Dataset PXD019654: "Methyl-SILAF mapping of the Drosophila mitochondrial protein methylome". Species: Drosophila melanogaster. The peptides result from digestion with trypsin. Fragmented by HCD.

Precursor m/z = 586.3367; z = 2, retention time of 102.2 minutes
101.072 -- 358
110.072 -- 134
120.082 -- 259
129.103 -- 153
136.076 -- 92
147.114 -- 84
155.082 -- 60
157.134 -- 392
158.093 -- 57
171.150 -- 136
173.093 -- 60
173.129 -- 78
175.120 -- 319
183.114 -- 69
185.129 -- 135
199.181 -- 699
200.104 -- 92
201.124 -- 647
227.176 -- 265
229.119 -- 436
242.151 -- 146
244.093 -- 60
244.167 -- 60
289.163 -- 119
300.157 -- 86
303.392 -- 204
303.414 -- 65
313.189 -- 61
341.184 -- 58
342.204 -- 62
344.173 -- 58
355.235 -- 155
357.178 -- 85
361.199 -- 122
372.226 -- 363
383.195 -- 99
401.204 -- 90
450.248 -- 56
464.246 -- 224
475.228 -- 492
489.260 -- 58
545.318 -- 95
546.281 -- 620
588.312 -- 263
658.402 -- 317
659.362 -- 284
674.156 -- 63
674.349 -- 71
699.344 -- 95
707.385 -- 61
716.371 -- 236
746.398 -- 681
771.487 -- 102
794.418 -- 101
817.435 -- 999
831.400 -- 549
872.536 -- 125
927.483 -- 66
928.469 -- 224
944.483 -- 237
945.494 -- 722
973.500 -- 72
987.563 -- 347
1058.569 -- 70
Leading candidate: LLQASLGQWR, probability 99%
PTMs: none; Formula: C53H86N16O14; Monoisotopic mass: 1170.6509 Da; Cleavages seen: 9 of 9; Order not fixed by the main ion series: none
Assignments:
101.072 -- 358 = immonium Q
110.072 -- 134 = ?
120.082 -- 259 = ?
129.103 -- 153 = ?
136.076 -- 92 = ?
147.114 -- 84 = ?
155.082 -- 60 = ?
157.134 -- 392 = ?
158.093 -- 57 = y1-NH3
171.150 -- 136 = ?
173.093 -- 60 = ?
173.129 -- 78 = internal-SL-CO
175.120 -- 319 = y1
183.114 -- 69 = internal-SL-H2O
185.129 -- 135 = ?
199.181 -- 699 = a2
200.104 -- 92 = internal-QA
201.124 -- 647 = internal-SL
227.176 -- 265 = b2
229.119 -- 436 = ?
242.151 -- 146 = internal-LQ
244.093 -- 60 = ?
244.167 -- 60 = ?
289.163 -- 119 = ?
300.157 -- 86 = ?
303.392 -- 204 = ?
303.414 -- 65 = ?
313.189 -- 61 = internal-LQA
341.184 -- 58 = ?
342.204 -- 62 = ?
344.173 -- 58 = y2-NH3
355.235 -- 155 = b3
357.178 -- 85 = ?
361.199 -- 122 = y2
372.226 -- 363 = ?
383.195 -- 99 = ?
401.204 -- 90 = ?
450.248 -- 56 = ?
464.246 -- 224 = y8-H2O²⁺
475.228 -- 492 = ?
489.260 -- 58 = y3
545.318 -- 95 = ?
546.281 -- 620 = y4
588.312 -- 263 = ?
658.402 -- 317 = ?
659.362 -- 284 = y5
674.156 -- 63 = ?
674.349 -- 71 = ?
699.344 -- 95 = ?
707.385 -- 61 = ?
716.371 -- 236 = ?
746.398 -- 681 = y6
771.487 -- 102 = ?
794.418 -- 101 = ?
817.435 -- 999 = y7
831.400 -- 549 = ?
872.536 -- 125 = ?
927.483 -- 66 = y8-H2O
928.469 -- 224 = y8-NH3
944.483 -- 237 = ?
945.494 -- 722 = y8
973.500 -- 72 = ?
987.563 -- 347 = ?
1058.569 -- 70 = y9
Likely also present: DLLDQIGEGGR/2 at m/z 586.80, with b2 229.12, y3 289.16, b3 342.20, y5 475.23, y6 588.31, y7 716.37, y8 831.40, y9 944.48